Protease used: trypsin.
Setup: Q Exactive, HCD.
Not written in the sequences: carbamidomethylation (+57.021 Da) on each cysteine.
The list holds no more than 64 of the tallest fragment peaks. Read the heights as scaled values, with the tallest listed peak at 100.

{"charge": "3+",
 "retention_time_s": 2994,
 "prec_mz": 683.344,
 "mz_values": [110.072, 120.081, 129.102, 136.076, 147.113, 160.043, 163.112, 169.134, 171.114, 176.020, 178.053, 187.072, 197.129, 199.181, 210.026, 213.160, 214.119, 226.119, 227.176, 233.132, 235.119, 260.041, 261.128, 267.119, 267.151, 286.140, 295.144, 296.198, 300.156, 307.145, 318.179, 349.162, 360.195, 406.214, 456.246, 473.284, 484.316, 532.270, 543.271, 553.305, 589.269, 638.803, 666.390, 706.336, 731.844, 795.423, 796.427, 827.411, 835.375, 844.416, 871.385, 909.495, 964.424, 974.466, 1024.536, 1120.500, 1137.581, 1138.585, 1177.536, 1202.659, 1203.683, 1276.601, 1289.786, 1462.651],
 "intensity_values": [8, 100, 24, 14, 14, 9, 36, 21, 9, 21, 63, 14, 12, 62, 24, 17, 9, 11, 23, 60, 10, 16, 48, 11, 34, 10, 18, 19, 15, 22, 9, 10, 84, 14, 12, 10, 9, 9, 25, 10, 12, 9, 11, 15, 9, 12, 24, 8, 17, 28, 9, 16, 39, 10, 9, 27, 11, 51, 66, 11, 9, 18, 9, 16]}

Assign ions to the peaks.
ion	m/z
y1	147.113
y2	307.145
y3	406.214
y4	543.271
y5	706.336
y6	835.375
y7	964.424
y9	1120.500
y10	1177.536
y10++	589.269
y11	1276.601
y11++	638.803
y13	1462.651
y13++	731.844
b2	261.128
b3	360.195
b4	473.284
y1-H2O	129.102
b2-CH4SO	197.129
b3-CH4SO	296.198
a2	233.132
internal VGG	214.119
internal GEV	286.140
internal LGE	300.156
immonium H	110.072
immonium Y	136.076

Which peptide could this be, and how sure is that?
M(ox)LVLLGEVGGVEEYHVCK
How sure: 99%

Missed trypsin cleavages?
Count: 0.

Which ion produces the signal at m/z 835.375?
m/z 835.375: y6, the last 6 residues (EYHVCK), charge 1+.